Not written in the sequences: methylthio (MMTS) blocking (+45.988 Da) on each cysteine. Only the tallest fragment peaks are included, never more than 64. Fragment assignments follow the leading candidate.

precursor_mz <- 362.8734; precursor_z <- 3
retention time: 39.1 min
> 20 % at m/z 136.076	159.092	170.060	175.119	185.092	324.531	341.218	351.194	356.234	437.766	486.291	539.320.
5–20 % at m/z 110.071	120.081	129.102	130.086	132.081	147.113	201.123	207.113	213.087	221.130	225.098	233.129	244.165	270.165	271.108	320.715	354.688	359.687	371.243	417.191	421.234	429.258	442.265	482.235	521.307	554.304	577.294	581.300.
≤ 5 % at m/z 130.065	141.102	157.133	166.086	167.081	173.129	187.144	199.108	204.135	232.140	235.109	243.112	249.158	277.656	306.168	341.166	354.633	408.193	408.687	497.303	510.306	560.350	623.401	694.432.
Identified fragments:
175.119	y1 +R
371.243	y3 +PV
320.715	y5^2+ +LR
356.234	y6^2+ +A
437.766	y7^2+ +Y
486.291	y8^2+ +P
324.531	y8^3+
213.087	b2 +DP
623.401	y5-17
694.432	y6-17
185.092	a2
136.076	imm. Y
Match: DPYALRPVR, confident
PTMs: none
Theoretical neutral mass: 1085.5982 Da
Precursor mass error: +0.2 ppm
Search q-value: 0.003
Protein match: Phosphorylase b kinase gamma catalytic chain, liver/testis isoform (Phkg2, P31325)
Location: 339-347
Taxon: Rattus norvegicus
Neutral mass: 1085.598 Da

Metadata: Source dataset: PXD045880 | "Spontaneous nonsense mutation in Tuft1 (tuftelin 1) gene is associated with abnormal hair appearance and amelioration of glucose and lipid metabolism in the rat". This one is from Rattus norvegicus. The sample: strain: BXH6 recombinant inbred; material: liver; genotype: Tuft1 nonsense mutant. Digestion was done with trypsin. Instrument used: Orbitrap Exploris 480. Fragmentation used: HCD.